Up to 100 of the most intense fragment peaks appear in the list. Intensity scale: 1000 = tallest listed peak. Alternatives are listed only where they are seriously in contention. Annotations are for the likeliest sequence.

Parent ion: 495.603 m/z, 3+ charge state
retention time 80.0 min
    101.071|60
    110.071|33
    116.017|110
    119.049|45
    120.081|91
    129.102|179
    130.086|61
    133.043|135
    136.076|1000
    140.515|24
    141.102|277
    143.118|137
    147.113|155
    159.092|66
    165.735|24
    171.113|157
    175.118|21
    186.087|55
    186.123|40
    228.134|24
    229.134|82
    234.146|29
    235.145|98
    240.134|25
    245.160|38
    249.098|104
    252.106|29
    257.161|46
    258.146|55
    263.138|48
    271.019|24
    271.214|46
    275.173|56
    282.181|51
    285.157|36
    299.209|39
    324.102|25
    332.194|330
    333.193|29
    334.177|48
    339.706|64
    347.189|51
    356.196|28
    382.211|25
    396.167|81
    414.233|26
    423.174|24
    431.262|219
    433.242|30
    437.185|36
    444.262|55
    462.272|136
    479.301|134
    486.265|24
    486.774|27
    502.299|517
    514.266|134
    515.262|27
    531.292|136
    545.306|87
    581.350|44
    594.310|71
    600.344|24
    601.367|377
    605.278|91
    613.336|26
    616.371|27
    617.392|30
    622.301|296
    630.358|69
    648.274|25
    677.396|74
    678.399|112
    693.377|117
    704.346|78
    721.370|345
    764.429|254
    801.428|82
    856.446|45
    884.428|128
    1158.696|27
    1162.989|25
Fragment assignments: 147.113 is y1 +K, 275.173 is y2 +Q, 332.194 is y3 +G, 431.262 is y4 +V, 502.299 is y5 +A, 601.367 is y6 +V, 764.429 is y7 +Y, 186.123 is b1 +(cam)-K, 299.209 is b2 +L, 462.272 is b3 +Y, 622.301 is b4 +C(cam), 721.370 is b5 +V, 884.428 is b6 +Y, 129.102 is y1-H2O, 130.086 is y1-NH3, 257.161 is y2-H2O, 258.146 is y2-NH3, 414.233 is y4-NH3, 282.181 is b2-NH3, 141.102 is b2-H2O++, 444.262 is b3-H2O, 605.278 is b4-NH3, 704.346 is b5-NH3, 271.214 is a2, 594.310 is a4, 693.377 is a5, 143.118 is internal VA-CO, 171.113 is internal VA, 186.087 is internal GQ, 228.134 is internal AVG, 235.145 is internal VY-CO, 263.138 is internal VY, 285.157 is internal VGQ, 324.102 is internal YC(cam), 334.177 is internal YVA, 356.196 is internal AVGQ, 433.242 is internal VYVA, 437.185 is internal LYC(cam), 101.071 is immonium Q, 133.043 is immonium C(cam), 136.076 is immonium Y
Peptide: (cam)-KLYC(cam)VYVAVGQK
Est. probability: 55%
Could also be: K(cam)LYC(cam)VYVAVGQK (35%)
From protein: ATP synthase subunit alpha, mitochondrial (ATP1, P07251)
Protein positions: 235-246
Species: Saccharomyces cerevisiae
Precursor neutral mass: 1483.787 Da

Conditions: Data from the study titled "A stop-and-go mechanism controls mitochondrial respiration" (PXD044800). Sample species: Saccharomyces cerevisiae. Experimental condition: material: mitochondria. The protease used was trypsin. Which instrument? Orbitrap Exploris 480.